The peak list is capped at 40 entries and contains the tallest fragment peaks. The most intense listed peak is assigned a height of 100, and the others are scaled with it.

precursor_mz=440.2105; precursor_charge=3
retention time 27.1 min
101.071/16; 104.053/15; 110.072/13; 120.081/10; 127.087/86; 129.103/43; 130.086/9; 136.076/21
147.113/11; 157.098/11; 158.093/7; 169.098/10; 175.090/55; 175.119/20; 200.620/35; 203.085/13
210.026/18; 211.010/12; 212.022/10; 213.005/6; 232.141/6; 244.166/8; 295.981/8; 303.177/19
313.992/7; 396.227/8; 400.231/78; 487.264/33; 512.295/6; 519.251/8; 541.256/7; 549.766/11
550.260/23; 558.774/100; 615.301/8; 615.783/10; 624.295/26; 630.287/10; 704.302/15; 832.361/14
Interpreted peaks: y1+ +R 175.12, y2+ +G 232.14, y3+ +A 303.18, y4+ +P 400.23, y4++ 200.62, y5+ +S 487.26, y10++ 558.77, y11++ +M 624.30, b2+ +AM 203.09, b6+ 704.30, b7+ +Q 832.36, y1-NH3+ 158.09, y10-H2O++ 549.77, y10-NH3++ 550.26, y11-NH3++ 615.78, a2+ 175.09, int(PA) 169.10, imm Q 101.07, imm M 104.05
Peptide: AMSREEQSPAGR - 99%
PTMs: none
Molecular formula: C51H87N19O20S
Calculated monoisotopic mass: 1317.6095 Da
Share of listed intensity explained: 61%
Bonds covered: 8 of 11
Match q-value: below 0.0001

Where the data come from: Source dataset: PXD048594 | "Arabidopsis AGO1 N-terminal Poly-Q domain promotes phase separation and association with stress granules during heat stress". Species sampled: Arabidopsis thaliana. Experimental condition: material: seedlings, GFP immunoprecipitate. The protein sample was treated with trypsin for digestion. The data come from Q Exactive Plus.